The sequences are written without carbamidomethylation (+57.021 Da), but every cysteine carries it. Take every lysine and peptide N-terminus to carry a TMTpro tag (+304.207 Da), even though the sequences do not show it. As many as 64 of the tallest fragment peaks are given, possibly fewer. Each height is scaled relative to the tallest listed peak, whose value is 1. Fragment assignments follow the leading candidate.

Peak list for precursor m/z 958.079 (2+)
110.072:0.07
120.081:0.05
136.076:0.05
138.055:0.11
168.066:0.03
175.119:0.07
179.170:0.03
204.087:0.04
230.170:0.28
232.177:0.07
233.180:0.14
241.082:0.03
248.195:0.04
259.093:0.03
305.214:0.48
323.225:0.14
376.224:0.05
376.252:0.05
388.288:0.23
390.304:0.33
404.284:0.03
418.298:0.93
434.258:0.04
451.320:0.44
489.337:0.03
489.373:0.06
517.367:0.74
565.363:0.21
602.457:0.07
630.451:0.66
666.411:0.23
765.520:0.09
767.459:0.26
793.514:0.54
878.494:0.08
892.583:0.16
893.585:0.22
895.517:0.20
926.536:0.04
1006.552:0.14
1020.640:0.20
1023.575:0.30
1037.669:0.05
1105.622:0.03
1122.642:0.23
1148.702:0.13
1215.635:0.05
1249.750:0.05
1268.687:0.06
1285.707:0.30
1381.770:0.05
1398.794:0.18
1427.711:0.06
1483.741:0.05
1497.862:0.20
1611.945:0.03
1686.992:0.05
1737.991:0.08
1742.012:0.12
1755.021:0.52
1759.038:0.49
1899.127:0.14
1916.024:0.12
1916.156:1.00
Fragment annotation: [(451.320, "y1"), (565.363, "y2"), (666.411, "y3"), (767.459, "y4"), (895.517, "y5"), (1023.575, "y6"), (1122.642, "y7"), (1285.707, "y8"), (1398.794, "y9"), (1497.862, "y10"), (418.298, "b1"), (517.367, "b2"), (630.451, "b3"), (793.514, "b4"), (892.583, "b5"), (1020.640, "b6"), (1148.702, "b7"), (1249.750, "b8"), (878.494, "y5-17"), (1006.552, "y6-17"), (1105.622, "y7-17"), (1268.687, "y8-17"), (1381.770, "y9-17"), (390.304, "a1"), (489.373, "a2"), (602.457, "a3"), (765.520, "a4"), (376.224, "int VIY"), (136.076, "imm(Y)"), (305.214, "whole tag")]
Peptide: IVIYVQQTTNK, 0.99
PTMs: only the fixed ones | Molecular formula: C75[13C]14H149N17[15N]4O24 | Monoisotopic mass: 1914.1435 Da | Backbone bonds with an ion: 10 of 10 | Protein: Rab GTPase-activating protein 1 (RABGAP1, A0A9F2NPU9) | Measured neutral mass: 1914.143 Da | Order taken from the database: none

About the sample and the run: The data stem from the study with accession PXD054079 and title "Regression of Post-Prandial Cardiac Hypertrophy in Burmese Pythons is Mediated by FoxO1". The sample analysed here came from Python bivittatus. Conditions of this sample: material: heart ventricle tissue; mixed: pooled feeding timepoints (TMT multiplex). Enzyme: trypsin. Data were collected on Q Exactive HF-X. Peaks come from MaxQuant's processed lists, in which most multiply charged fragments are given as 1+.